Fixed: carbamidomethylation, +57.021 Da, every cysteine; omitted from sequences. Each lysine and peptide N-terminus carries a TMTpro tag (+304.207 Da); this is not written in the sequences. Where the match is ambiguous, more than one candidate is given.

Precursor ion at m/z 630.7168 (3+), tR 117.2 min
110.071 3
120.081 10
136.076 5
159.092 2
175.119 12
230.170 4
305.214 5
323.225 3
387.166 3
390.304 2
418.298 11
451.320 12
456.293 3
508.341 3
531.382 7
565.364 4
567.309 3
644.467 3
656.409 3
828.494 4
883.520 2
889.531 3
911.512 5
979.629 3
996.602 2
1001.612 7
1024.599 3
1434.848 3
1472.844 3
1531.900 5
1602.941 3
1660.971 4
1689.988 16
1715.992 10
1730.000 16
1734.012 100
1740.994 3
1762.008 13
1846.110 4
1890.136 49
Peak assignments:
y1 +R 175.12
y4 +PAL 456.29
y6 +VT 656.41
y9 +LPI 979.63
y14 1472.84
b1 +L 418.30
b2 +L 531.38
b6 911.51
b7 +L 1024.60
b11 1434.85
b12 +P 1531.90
b13 +A 1602.94
a1 390.30
a6 883.52
a7 996.60
prec 1890.14
tag ion 305.21
Putative peptide: LLGATELPIVTPALR with a sodium ion in place of a proton (+21.982 Da) (unlocalised), probability 90%
Species: Mus musculus

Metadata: Organism(s): Mus musculus. Experimental condition: material: chondrocytes; extract: total protein (unenriched); fraction: 06. Proteins were subjected to digestion with trypsin. Instrument | Orbitrap Fusion Lumos.